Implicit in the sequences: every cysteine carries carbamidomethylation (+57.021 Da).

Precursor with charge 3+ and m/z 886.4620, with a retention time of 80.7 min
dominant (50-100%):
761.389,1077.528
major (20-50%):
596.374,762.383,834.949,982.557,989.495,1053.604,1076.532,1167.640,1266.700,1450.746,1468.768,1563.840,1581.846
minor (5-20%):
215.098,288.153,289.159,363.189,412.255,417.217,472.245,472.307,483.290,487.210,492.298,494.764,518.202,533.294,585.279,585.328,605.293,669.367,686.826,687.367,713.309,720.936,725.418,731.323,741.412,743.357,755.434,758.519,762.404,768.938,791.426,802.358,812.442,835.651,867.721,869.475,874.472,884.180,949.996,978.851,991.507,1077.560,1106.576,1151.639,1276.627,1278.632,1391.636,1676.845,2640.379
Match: IALGQIESGIAGGVDSISDIPMAVSEK, probability 99%
Molecular formula: C114H193N29O41S
Calculated monoisotopic mass: 2656.3629 Da
Error: +0.5 ppm
Bonds covered: 17 of 26
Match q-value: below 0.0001
Species: Flavobacterium johnsoniae
Stretches of unproven order: I1-Q5, P21-M22, A23-V24, S25-K27
Explained peaks:
363.19: y3+
412.26: int(LGQI)
483.29: b5+
533.29: y5+
596.37: b6+
725.42: b7+
761.39: y7+
812.44: b8+
869.48: b9+
874.47: y8+
982.56: b10+
989.50: y9+
1053.60: b11+
1076.53: y10+
1167.64: b13+
1266.70: b14+
1276.63: y12+
1450.75: b16-H2O+
1468.77: b16+
1563.84: b17-H2O+
1581.85: b17+

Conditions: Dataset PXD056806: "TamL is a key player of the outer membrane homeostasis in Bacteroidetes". The specimen is from Flavobacterium johnsoniae. Conditions of this sample: medium: CYE medium. Proteins were subjected to digestion with trypsin. Instrument: timsTOF Pro.